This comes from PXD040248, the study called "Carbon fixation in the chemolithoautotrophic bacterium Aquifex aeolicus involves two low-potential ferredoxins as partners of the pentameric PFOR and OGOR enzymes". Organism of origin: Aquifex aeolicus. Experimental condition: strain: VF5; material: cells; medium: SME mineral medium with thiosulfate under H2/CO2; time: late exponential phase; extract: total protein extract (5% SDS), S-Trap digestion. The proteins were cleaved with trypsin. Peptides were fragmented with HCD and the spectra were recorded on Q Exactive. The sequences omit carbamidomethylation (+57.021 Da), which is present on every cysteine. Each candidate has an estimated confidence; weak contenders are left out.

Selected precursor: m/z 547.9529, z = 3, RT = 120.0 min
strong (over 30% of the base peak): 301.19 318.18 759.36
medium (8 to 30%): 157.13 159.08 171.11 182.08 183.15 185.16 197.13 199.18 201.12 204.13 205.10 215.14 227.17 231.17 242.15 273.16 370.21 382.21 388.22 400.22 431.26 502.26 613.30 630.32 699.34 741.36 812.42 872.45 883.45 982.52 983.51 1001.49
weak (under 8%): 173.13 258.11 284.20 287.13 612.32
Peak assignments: y2+ +GK at 204.13, y3+ +P at 301.19, y4+ +S at 388.22, y5+ +N at 502.26, y6+ +Q at 630.32, y7+ +E at 759.36, y8+ +L at 872.45, y9+ +E at 1001.49, b2+ +SA at 159.08, b5+ +LGA at 400.22, y4-H2O+ at 370.21, y6-NH3+ at 613.30, y7-H2O+ at 741.36, b5-H2O+ at 382.21, int LG at 171.11, int LQ at 242.15, int QE at 258.11
Candidate peptides:
- SALGALQELEQNSPGK: near certain
PTMs: none; Formula: C69H116N20O26; Monoisotopic mass: 1640.8370 Da; Error: -0.1 ppm; Share of listed intensity explained: 48%; From protein: Elongation factor Tu (tufA, O66429); Termini: one end was not made by the enzyme; Order not shown by the fragments: S1-A2, L3-A5, L6-Q7, G15-K16